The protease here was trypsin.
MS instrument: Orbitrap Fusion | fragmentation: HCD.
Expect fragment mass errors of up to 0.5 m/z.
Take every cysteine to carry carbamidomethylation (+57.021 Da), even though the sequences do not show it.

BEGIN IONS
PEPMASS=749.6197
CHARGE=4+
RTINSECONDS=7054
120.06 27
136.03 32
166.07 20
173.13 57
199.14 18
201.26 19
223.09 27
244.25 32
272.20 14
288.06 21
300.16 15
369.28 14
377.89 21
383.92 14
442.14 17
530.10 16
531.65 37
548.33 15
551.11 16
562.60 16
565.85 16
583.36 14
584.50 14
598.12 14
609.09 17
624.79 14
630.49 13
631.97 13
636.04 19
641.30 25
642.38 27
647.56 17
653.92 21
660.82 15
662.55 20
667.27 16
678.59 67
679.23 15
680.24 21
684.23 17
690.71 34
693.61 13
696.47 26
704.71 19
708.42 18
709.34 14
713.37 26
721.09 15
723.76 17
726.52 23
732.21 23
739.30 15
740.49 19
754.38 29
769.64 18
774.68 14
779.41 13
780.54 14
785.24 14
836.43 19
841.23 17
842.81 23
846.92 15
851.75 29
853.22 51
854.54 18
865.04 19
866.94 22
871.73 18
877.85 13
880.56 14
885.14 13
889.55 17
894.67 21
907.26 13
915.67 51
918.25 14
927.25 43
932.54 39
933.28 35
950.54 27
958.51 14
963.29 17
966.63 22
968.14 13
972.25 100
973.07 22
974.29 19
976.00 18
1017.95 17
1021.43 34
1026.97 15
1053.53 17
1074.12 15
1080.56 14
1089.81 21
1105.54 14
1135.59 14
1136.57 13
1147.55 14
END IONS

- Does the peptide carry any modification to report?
  The answer is no.

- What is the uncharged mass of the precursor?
  2994.450 Da = 4 × (m/z − 1.00728).

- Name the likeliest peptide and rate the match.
  SLPGQNEDLVLTGYQVDKNKDDELTGF
ID confidence: 99%

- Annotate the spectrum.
  immonium F = 120.06 | immonium Y = 136.03 | y1 = 166.07 | a2 = 173.13 | b2 = 201.26 | y2 = 223.09 | y12 2+ = 690.71 | y14 2+ = 836.43 | b8 = 841.23 | y15 2+ = 865.04 | y16 2+ or b17 2+ = 915.67 | y25 3+ = 932.54 | y17 2+ = 972.25 | y18 2+ = 1021.43 | b10 = 1053.53 | y20 2+ = 1135.59

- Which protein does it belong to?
  Cystatin-A (CSTA, P01040), residues 72 to 98.